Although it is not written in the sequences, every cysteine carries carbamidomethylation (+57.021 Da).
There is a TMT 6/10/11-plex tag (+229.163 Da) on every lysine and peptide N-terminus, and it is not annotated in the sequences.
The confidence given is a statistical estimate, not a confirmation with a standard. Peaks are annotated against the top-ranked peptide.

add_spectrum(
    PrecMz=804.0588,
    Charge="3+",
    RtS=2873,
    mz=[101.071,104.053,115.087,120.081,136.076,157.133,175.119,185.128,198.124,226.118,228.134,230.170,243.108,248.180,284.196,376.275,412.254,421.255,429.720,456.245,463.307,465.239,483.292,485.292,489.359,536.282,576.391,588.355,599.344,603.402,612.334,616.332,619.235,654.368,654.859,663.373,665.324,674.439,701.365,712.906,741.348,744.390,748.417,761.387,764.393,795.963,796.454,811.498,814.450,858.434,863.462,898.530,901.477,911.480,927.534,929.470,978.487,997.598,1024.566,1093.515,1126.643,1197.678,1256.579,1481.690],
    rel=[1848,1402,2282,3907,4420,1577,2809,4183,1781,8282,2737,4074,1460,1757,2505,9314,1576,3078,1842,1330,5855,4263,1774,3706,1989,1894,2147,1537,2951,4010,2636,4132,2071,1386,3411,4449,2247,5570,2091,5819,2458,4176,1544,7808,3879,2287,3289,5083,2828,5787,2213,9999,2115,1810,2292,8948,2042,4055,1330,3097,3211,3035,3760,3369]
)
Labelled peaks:
mz,ion
929.470,b7
858.434,b6
136.076,Imm-Y
744.390,b5
616.332,b4
230.170,tag ion
120.081,Imm-F
764.393,y6
1256.579,y10
485.292,b3
1481.690,y12
1093.515,y9
421.255,y3
175.119,y1
741.348,y12^2
665.324,y5
863.462,y7
901.477,a7
619.235,internal PQYDD
978.487,y8
536.282,y4
101.071,Imm-Q
104.053,Imm-M
Best hit: PGTMQNAPQYDDVVEDVFR
Confidence: confident
Calculated monoisotopic mass: 2409.1474 Da
Precursor error: +3.0 ppm
Share of listed intensity explained: 36%
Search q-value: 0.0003
Source protein: Dihydropteroate synthase (folP, A0ABX6NDA0)
Organism: Oceanidesulfovibrio marinus
Measured neutral mass: 2409.155 Da
Order not shown by the fragments: P1-T3, P8-Q9, V17-F18

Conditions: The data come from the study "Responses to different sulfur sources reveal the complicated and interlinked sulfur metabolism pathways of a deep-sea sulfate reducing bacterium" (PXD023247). Derived from Oceanidesulfovibrio marinus. Sample conditions: run type: fraction series; strain: CS1; material: cells. The proteins had been digested by trypsin. Mass spectrometer: Q Exactive Plus. Fragmentation method: HCD.